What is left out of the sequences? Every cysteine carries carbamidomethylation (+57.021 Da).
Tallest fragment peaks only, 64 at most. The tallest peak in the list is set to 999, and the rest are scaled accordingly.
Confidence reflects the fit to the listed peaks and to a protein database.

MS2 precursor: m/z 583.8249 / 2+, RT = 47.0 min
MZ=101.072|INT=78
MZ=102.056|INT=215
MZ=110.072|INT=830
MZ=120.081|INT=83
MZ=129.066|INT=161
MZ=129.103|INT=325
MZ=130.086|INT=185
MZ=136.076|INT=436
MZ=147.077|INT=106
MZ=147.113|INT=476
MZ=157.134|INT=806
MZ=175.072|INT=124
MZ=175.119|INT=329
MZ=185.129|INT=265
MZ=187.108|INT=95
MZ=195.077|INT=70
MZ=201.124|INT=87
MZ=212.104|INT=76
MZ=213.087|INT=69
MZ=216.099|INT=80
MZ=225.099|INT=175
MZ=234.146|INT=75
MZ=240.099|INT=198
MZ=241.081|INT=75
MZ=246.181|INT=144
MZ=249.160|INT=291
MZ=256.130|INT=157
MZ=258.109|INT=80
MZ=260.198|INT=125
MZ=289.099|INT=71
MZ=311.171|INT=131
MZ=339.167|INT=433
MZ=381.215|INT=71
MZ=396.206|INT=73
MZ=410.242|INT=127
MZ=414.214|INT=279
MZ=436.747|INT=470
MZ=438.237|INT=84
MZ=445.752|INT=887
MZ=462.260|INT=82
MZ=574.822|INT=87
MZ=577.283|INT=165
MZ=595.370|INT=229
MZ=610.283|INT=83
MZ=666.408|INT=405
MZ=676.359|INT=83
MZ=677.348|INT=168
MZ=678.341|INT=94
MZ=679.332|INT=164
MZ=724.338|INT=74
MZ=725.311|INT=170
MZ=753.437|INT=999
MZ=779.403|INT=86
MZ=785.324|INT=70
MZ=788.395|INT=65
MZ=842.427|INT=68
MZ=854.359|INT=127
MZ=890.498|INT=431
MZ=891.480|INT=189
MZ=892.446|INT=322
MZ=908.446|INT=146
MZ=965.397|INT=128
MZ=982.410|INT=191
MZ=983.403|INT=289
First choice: YIHSAGIIHR
Confidence: medium, 70%
Other candidates: YIHSAGLIHR (very low, 25%)
Leucine and isoleucine cannot be told apart here.
Peak assignments, assuming the first:
* 101.072 = AG-CO internal
* 110.072 = Imm-H
* 129.066 = AG internal
* 136.076 = Imm-Y
* 175.119 = y1
* 216.099 = SAG internal
* 225.099 = HS internal
* 249.160 = a2
* 396.206 = b3-H2O
* 414.214 = b3
* 436.747 = y8-H2O^2
* 445.752 = y8^2
* 574.822 = precursor-H2O^2
* 595.370 = y5
* 666.408 = y6
* 753.437 = y7
* 890.498 = y8

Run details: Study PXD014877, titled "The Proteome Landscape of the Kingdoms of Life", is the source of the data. Automated in-StageTip (PreOmics iST) lysis, reduction and alkylation at 95 °C, trypsin/LysC digestion; eukaryotic peptides fractionated into 8 high-pH reversed-phase fractions; nanoLC on uPAC micropillar columns, label-free DDA on Q Exactive HF-X. Recorded for this sample: organism: Gallus gallus; fraction: high-pH fraction 7. The sample was digested using trypsin. Fragmentation by HCD.